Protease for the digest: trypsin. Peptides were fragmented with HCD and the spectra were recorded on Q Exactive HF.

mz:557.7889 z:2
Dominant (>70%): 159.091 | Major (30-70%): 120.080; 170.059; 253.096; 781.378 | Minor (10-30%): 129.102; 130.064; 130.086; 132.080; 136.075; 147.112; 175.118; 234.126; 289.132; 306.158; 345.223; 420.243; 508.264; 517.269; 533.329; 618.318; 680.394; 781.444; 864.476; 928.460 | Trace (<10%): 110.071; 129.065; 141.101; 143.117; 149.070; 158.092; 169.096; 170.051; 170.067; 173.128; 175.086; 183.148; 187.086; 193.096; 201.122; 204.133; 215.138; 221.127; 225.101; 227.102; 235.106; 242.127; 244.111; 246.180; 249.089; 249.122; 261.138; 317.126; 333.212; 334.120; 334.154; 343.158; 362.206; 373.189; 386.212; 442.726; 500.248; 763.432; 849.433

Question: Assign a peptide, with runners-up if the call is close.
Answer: WM(ox)TFISSVK
Reliability: strong

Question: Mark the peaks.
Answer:
120.080 immonium F
129.102 y1-H2O
130.086 y1-NH3
147.112 y1
159.091 immonium W
246.180 y2
333.212 y3
334.120 b2
362.206 int(TFI)
420.243 y4
533.329 y5
680.394 y6
763.432 y7-H2O
781.444 y7
864.476 y8-CH4SO
Probable second peptide in the scan: WFYTGDIGR (2+, m/z 557.77): y1 175.118, b2 334.154, y3 345.223, y5 517.269, y6 618.318, y7 781.378